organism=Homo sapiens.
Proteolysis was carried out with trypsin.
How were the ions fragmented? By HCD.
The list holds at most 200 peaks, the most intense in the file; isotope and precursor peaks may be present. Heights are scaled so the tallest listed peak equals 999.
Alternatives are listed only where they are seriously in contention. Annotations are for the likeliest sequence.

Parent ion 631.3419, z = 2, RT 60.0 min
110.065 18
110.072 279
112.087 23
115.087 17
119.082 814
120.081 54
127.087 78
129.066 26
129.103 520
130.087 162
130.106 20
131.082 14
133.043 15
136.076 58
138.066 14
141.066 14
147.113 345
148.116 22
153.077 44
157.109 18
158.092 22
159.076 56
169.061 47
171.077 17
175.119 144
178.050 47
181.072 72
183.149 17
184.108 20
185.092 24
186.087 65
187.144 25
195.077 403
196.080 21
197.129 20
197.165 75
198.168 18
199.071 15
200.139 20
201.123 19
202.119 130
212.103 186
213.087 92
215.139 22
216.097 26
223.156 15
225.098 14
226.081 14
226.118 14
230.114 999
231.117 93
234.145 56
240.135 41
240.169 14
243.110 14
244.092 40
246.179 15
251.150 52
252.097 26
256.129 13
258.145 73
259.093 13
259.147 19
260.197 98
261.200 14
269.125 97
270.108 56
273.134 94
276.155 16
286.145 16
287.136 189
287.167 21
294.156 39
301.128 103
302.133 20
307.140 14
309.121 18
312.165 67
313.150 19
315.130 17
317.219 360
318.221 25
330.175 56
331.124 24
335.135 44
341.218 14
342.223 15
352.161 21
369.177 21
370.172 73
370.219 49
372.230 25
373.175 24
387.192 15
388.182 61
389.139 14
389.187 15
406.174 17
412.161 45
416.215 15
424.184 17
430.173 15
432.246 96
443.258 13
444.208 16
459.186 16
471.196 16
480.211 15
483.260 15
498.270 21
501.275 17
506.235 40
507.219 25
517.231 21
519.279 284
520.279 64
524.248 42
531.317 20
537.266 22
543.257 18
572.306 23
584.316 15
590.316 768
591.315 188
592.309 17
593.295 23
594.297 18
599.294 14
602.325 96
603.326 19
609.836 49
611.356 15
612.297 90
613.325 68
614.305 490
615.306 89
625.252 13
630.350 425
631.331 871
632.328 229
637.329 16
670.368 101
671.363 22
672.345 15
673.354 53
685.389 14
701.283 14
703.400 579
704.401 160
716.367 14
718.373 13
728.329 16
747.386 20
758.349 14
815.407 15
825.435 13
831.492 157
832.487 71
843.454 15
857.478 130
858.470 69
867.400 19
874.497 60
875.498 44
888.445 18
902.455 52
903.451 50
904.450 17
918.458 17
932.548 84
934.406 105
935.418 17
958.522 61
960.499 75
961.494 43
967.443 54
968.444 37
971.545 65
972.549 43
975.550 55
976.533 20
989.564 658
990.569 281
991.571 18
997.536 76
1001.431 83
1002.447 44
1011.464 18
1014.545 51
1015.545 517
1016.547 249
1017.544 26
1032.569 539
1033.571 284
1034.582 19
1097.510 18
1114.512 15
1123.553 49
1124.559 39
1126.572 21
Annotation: y(1)-H2O at 129.103; y(1)-NH3 at 130.087; y(1)-H2O iso1 at 130.106; int. GT-CO at 131.082; int. GT-H2O at 141.066; y(1) at 147.113; y(1) iso1 at 148.116; int. QG-CO at 158.092; int. GT at 159.076; int. QG at 186.087; a(2) at 202.119; b(2)-H2O at 212.103; b(2)-NH3 at 213.087; b(2) at 230.114; b(2) iso1 at 231.117; y(2) at 260.197; y(2) iso1 at 261.200; b(3)-H2O at 269.125; b(3)-NH3 at 270.108; b(3) at 287.136; int. GTK[Carbamyl]-H2O at 312.165; y(3) at 317.219; y(3) iso1 at 318.221; int. GTK[Carbamyl] at 330.175; int. ASDG at 331.124; b(4)-H2O at 370.172; int. SDGL at 373.175; b(4) at 388.182; b(4) iso1 at 389.187; y(4) at 432.246; y(5) at 519.279; y(5) iso1 at 520.279; y(6)-H2O at 572.306; y(6) at 590.316; y(6) iso1 at 591.315; y(7)-H2O at 685.389; y(7) at 703.400; y(7) iso1 at 704.401; y(8)-NH3 at 857.478; y(8) at 874.497; y(8) iso1 at 875.498; y(9)-NH3 at 958.522; y(9) at 975.550; y(10)-NH3 at 1015.545; y(10)-NH3 iso1 at 1016.547; y(10)-NH3 iso2 at 1017.544; y(10) at 1032.569; y(10) iso1 at 1033.571; y(10) iso2 at 1034.582
Rank 1: TQGTK[Carbamyl]IASDGLK, probability 99%
Elemental formula: C52H92N16O20
Theoretical neutral mass: 1260.6674 Da
Intensity explained: 47%
Source protein: Small ribosomal subunit protein eS1 (RPS3A, P61247)
Stretches of unproven order: T1-Q2